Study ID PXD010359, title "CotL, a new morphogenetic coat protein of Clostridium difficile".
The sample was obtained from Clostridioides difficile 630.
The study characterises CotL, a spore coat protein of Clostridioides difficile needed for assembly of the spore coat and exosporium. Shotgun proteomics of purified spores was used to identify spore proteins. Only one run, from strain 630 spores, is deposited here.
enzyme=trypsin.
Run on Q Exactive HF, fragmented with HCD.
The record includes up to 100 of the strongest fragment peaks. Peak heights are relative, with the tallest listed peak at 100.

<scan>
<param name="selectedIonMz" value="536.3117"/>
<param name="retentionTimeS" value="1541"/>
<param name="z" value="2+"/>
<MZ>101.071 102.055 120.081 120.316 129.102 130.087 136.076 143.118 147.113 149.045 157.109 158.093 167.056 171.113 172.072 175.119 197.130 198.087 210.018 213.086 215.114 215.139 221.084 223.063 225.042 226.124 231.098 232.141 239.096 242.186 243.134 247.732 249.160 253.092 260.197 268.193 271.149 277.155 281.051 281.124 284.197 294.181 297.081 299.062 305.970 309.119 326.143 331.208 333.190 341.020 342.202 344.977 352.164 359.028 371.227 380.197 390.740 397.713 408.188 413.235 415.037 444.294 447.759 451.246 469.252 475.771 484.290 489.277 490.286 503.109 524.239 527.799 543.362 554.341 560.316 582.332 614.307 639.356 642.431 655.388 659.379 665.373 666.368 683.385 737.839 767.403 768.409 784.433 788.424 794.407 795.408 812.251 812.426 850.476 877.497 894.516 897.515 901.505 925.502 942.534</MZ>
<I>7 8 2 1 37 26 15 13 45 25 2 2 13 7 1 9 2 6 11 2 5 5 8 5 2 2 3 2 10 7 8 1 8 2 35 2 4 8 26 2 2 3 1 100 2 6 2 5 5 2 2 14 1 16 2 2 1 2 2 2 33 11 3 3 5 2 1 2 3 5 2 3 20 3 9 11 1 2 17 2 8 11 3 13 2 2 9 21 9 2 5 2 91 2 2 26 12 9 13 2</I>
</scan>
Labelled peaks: 102.055 -> E immonium, 129.102 -> y1-H2O+, 130.087 -> y1-NH3+, 147.113 -> y1+, 226.124 -> b4-H2O++, 242.186 -> y2-H2O+, 260.197 -> y2+, 271.149 -> b2+, 333.190 -> b6-H2O++, 342.202 -> b6++, 371.227 -> y3-H2O+, 397.713 -> b7-H2O++, 451.246 -> b4-H2O+, 469.252 -> b4+, 490.286 -> y4+, 527.799 -> prec-NH3++, 554.341 -> a5+, 582.332 -> b5+, 655.388 -> a6+, 665.373 -> b6-H2O+, 666.368 -> b6-NH3+, 683.385 -> b6+, 784.433 -> y7-NH3+, 794.407 -> b7-H2O+, 795.408 -> b7-NH3+, 812.426 -> b7+, 897.515 -> y8-H2O+, 925.502 -> b8+
ID: RNPTITEIK (almost certain)
PTMs: none
Elemental formula: C46H82N14O15
Calculated monoisotopic mass: 1070.6084 Da
Error: +0.4 ppm
Explained intensity: 40%
Bond coverage: 6 of 8
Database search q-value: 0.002
Protein: Phosphoribosylformylglycinamidine synthase (purL, Q18CW3)
Residues: 216-224